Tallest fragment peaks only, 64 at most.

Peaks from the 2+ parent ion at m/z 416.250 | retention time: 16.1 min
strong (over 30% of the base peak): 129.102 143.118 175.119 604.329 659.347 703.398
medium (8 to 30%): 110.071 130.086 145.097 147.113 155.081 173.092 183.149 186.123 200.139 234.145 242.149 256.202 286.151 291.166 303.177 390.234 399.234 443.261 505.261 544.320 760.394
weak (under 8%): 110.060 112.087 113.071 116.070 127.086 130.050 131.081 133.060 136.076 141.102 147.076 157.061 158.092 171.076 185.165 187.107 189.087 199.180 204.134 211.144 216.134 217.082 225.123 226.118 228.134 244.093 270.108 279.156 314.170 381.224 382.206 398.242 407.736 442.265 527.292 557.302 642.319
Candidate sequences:
1. KVVDVGSK 99%
Modifications: none
Elemental formula: C36H66N10O12
Calculated mass: 830.4862 Da
Share of listed intensity explained: 39%
Bonds covered: 7 of 7
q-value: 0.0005
Neutral mass: 830.485 Da
Peptide ends: one end was not made by the enzyme
Order taken from the database: none
Ions assigned:
y1	147.113
y2	234.145
y3	291.166
y4	390.234
y5	505.261
y6	604.329
y7	703.398
b4	442.265
y1-H2O	129.102
y1-NH3	130.086
y2-H2O	216.134
y4-NH3^2+	187.107
b2-NH3	211.144
p-NH3^2+	407.736
internal VVD	314.170

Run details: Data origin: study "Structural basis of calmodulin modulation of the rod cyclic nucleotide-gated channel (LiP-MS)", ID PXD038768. Sample organism: Bos taurus. Limited proteolysis coupled to mass spectrometry (LiP-MS) was used to map structural changes in the rod cyclic nucleotide-gated channel when it binds calmodulin, directly in native bovine rod outer segment membranes. Membrane suspensions were incubated with increasing amounts of calmodulin (0-3 ug) and briefly digested with proteinase K (LiP), or mock-treated with water as trypsin-only controls, in quadruplicates. Rod outer segments in LiP buffer, calmodulin titration, 5 min proteinase K or water, boiled, deoxycholate, TCEP/iodoacetamide, trypsin/Lys-C, C18 cleanup; Easy-nLC 1200 C18 120 min gradient, Orbitrap Exploris 480, 41-window DIA; pooled DDA for library. Conditions of this sample: material: rod outer segment membranes. The protease used was trypsin. The mass spectrometer used was Orbitrap Exploris 480, with HCD as the fragmentation method.